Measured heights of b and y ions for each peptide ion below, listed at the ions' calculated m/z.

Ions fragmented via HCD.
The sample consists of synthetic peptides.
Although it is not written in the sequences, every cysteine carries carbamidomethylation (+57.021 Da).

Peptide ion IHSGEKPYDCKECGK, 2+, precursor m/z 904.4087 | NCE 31
204.134	7	y2
251.150	90	b2
338.182	33	b3
364.165	38	y3
493.208	11	y4
524.246	35	b5
652.341	43	b6
658.309	9	b11^2
735.821	7	y12^2
779.337	78	y13^2
781.333	43	y6
802.845	17	b13^2
831.356	9	b14^2
847.867	60	y14^2
896.360	10	y7
1027.484	22	b9
1156.476	100	y9
1284.571	19	y10
1444.653	12	b12
1470.635	19	y12
1557.667	54	y13

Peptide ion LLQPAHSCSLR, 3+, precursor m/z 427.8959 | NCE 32
175.119	23	y1
227.175	15	b2
288.203	4	y2
375.235	10	y3
380.182	75	y6^2
415.701	24	y7^2
464.227	66	y8^2
535.266	25	y4
622.298	100	y5
759.357	39	y6
830.394	45	y7
927.447	52	y8

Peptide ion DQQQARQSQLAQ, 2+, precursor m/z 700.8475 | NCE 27
147.076	100	y1
218.114	100	y2
244.093	21	b2
331.198	26	y3
372.151	12	b3
428.207	4	b7^2
459.256	7	y4
471.723	6	b8^2
500.210	6	b4
535.752	72	b9^2
546.288	5	y5
571.247	12	b5
579.305	8	y10^2
592.294	88	b10^2
627.813	45	b11^2
674.347	4	y6
727.348	14	b6
830.448	14	y7
855.407	15	b7
901.485	15	y8
942.439	15	b8
1029.544	13	y9
1070.497	42	b9
1157.602	9	y10
1183.581	57	b10
1254.619	48	b11

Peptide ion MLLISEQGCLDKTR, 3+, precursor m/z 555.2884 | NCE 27
175.119	1	y1
245.132	34	b2
276.167	1	y2
358.216	13	b3
404.262	4	y3
489.245	6	y8^2
519.289	2	y4
553.767	6	y9^2
597.283	66	y10^2
632.373	2	y5
653.825	58	y11^2
710.367	100	y12^2
766.909	20	y13^2
792.403	1	y6
849.425	7	y7
977.483	3	y8
1106.526	1	y9
1193.558	5	y10

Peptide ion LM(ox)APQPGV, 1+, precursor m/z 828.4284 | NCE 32
175.108	7	y2
261.127	37	b2
272.160	100	y3
332.164	53	b3
400.219	4	y4
429.217	4	b4
497.272	28	y5
557.275	23	b5
568.309	21	y6
711.349	2	b7

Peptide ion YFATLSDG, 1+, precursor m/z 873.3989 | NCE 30
191.066	8	y2
278.098	33	y3
311.139	100	b2
382.176	49	b3
391.182	10	y4
483.224	32	b4
492.230	7	y5
563.267	4	y6
596.308	8	b5

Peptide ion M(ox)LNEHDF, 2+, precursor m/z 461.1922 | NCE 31
166.086	39	y1
261.127	22	b2
281.113	44	y2
321.139	9	b5^2
375.170	13	b3
378.653	7	b6^2
418.172	98	y3
504.212	48	b4
547.215	23	y4
641.271	7	b5
661.258	100	y5
756.298	6	b6
774.342	33	y6